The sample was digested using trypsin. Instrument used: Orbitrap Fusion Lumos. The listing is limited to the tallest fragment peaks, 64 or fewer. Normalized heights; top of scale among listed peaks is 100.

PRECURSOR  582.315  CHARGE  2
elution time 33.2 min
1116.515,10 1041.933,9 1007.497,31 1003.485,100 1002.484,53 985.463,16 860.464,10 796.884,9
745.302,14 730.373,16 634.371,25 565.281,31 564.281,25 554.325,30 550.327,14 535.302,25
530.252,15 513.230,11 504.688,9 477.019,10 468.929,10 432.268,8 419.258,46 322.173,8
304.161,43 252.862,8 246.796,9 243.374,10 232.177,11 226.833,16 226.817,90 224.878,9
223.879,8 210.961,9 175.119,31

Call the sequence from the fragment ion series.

Precursor m/z = 582.315, charge = 2+, neutral mass = 1162.615 Da.

y series, reading in from the C-terminus, initial value water plus a proton (19.018):
y1 175.119: +156.101 = R
y2 304.161: +129.042 = E
y4 530.252: +226.091 = possibly E + P (order not shown)
y6 730.373: +200.121 = possibly L/I + S, or T + V (order not shown)
Last y ion to whole peptide (MH+): 433.25 = E with the terminal +304.21

In the b series, reading runs from the N-terminus and begins at a proton (1.007):
b2 535.302: +534.295 = possibly E + T, after taking off the terminal +304.21 (order not shown)
b3 634.371: +99.069 = V
b5 860.464: +226.093 = possibly E + P (order not shown)
From: last b ion; to: whole peptide (MH+ - H2O); difference: 285.15 = possibly E + R, or V + W (order not shown)

Across the two ladders, b 535.302 to the complement of y 730.373: 101.04 = T

Sequence with mass gaps: (+304.21)-ETV<226.093>ER.

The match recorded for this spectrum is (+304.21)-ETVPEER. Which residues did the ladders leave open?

226.093 = PE (calculated 226.095)
Calculated mass 1162.615 Da; observed 1162.615 Da.

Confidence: high, 95%
Peak identities:
* 304.161 = y2+
* 175.119 = y1+
* 634.371 = b3+
* 535.302 = b2+
* 730.373 = y6+
* 530.252 = y4+
* 513.230 = y4-NH3+
* 860.464 = b5+